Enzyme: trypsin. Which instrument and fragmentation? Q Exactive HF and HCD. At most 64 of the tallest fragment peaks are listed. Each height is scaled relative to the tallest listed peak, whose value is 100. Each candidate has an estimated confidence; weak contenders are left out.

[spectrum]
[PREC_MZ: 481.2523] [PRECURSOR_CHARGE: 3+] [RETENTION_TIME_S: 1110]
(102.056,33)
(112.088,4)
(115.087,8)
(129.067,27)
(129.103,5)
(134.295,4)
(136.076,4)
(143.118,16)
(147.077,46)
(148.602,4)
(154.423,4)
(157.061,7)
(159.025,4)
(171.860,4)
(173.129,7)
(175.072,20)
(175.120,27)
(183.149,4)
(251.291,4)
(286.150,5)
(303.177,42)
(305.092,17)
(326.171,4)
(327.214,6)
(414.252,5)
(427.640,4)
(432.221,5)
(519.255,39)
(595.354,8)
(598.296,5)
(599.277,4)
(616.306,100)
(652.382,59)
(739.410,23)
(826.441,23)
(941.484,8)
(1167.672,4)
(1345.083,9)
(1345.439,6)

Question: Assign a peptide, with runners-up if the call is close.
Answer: SSGLRPLDPSEQR (prob. 0.99)

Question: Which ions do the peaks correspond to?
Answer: {"616.306": "y5", "147.077": "a2", "303.177": "y2", "519.255": "y4", "102.056": "Imm-E", "175.120": "y1", "826.441": "b8", "175.072": "b2", "941.484": "y8", "157.061": "b2-H2O", "327.214": "int(GLR)", "286.150": "y2-NH3", "432.221": "y3", "598.296": "y5-H2O", "599.277": "y5-NH3", "326.171": "int(PLD)", "112.088": "Imm-R-NH3"}

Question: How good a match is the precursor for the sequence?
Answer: Expected m/z 481.2513; deviation +2.1 ppm.

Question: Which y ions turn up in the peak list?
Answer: y1, y2, y3, y4, y5 and y8.